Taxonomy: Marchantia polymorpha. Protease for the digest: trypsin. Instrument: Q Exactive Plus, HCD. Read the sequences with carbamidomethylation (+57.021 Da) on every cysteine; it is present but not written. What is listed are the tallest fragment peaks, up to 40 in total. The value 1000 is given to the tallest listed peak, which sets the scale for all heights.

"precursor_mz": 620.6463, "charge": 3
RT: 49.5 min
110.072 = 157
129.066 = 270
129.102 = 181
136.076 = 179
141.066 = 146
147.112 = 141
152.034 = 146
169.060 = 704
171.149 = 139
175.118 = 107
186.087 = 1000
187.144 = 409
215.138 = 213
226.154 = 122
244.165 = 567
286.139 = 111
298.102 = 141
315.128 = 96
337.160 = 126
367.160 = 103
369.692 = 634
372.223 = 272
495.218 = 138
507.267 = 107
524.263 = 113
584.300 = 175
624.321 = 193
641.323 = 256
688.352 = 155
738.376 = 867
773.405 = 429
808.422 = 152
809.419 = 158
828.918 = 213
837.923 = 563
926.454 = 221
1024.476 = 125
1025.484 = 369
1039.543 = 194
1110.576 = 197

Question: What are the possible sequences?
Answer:
1. GQEGLGAHALSTPGPDGAPK | 99%

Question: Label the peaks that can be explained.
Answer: 110.072 -> Imm-H; 129.066 -> GA internal; 129.102 -> y(1)-H2O; 147.112 -> y(1); 169.060 -> b(2)-NH3; 186.087 -> b(2); 226.154 -> y(2)-H2O; 244.165 -> y(2); 286.139 -> STP internal; 298.102 -> b(3)-NH3; 315.128 -> b(3); 337.160 -> GAHA internal; 367.160 -> PGPD internal; 369.692 -> y(8)^2; 372.223 -> y(4); 495.218 -> PGPDGA internal; 584.300 -> y(6); 624.321 -> y(13)^2; 641.323 -> y(7); 688.352 -> y(15)^2; 738.376 -> y(8); 773.405 -> y(17)^2; 828.918 -> y(18)-H2O^2; 837.923 -> y(18)^2; 926.454 -> y(10); 1039.543 -> y(11); 1110.576 -> y(12)

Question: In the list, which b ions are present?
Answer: b2 and b3.

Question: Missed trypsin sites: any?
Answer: There are none.

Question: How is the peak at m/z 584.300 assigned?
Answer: The ion at m/z 584.300 is y(6), corresponding to the last 6 residues (PDGAPK), charge 1+.